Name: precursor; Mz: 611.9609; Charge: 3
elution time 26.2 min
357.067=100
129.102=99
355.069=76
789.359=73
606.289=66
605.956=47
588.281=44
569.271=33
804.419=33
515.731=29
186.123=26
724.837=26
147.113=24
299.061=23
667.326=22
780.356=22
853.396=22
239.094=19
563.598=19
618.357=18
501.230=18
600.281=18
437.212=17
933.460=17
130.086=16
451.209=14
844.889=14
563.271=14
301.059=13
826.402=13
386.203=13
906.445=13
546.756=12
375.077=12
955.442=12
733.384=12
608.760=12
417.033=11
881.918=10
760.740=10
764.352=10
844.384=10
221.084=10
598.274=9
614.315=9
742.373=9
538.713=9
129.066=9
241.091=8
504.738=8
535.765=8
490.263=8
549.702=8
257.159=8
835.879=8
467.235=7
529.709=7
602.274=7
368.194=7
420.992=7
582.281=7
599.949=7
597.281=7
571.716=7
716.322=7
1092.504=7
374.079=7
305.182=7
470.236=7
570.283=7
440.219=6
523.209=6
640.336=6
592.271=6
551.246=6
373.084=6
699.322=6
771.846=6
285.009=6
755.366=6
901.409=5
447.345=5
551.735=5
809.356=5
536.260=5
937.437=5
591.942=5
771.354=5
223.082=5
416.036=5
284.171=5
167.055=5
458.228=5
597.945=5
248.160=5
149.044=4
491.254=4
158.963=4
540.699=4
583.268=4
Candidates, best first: unassigned
Neutral mass: 1832.861 Da

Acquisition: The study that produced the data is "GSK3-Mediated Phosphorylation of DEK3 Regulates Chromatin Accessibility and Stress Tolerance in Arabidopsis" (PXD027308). Sample origin: Arabidopsis thaliana. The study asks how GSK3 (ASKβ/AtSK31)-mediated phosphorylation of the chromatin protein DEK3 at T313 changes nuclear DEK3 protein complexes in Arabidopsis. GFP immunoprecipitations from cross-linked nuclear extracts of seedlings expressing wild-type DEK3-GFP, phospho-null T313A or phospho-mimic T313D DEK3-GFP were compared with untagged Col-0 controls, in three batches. Sample conditions: material: seedling nuclei; time: 10 days old; genotype: DEK3-GFP wild type; treatment: GFP immunoprecipitation; extract: anti-GFP pull-down of cross-linked nuclear extract. For digestion, trypsin was used. Instrument = Q Exactive; fragmentation = HCD.